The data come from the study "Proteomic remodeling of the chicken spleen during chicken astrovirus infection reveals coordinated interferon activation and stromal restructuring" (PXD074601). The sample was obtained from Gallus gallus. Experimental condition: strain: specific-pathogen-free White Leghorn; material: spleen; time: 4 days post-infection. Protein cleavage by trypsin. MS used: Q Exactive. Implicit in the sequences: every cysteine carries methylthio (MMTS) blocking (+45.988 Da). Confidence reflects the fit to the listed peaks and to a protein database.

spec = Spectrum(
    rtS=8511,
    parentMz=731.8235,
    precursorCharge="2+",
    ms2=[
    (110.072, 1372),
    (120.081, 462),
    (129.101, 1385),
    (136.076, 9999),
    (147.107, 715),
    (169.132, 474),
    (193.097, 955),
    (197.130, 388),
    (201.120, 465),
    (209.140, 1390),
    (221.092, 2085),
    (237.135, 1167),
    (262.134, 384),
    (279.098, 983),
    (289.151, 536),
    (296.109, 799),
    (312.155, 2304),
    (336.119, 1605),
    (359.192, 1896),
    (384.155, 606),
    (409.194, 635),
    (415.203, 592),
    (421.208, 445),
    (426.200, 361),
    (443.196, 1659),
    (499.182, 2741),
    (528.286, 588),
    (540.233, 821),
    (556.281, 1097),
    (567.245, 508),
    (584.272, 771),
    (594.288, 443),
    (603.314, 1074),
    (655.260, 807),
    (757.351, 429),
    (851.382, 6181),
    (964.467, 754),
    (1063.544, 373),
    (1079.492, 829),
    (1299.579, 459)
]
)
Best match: YGYDIPVDMLCK
Est. probability: 0.99
Runners-up: -
Molecular formula: C65H99N13O19S3
Precursor mass error: -1.2 ppm
Share of listed intensity explained: 73%
Bond coverage: 9 of 11
From protein: Proteasome subunit alpha type (PSMA6, A0A8V0XRD5)
Protein's organism: Gallus gallus
Measured neutral mass: 1461.632 Da
Identified fragments:
mz,ion
129.101,y1-18
136.076,Y immonium
169.132,int(PV-28)
193.097,a2
197.130,int(PV)
221.092,b2
279.098,int(YD)
296.109,y2
312.155,int(PVD)
336.119,int(GYD)
384.155,b3
409.194,y3
443.196,int(PVDM)
499.182,b4
540.233,y4
556.281,int(PVDML)
655.260,y5
851.382,y7
964.467,y8
1079.492,y9
1299.579,y11
Probably co-isolated: HVLEDYKEIFEALPFPDK (3+, m/z 730.71): b2 237.135, y3 359.192, b5 594.288, y5 603.314, b6 757.351, y9 1063.544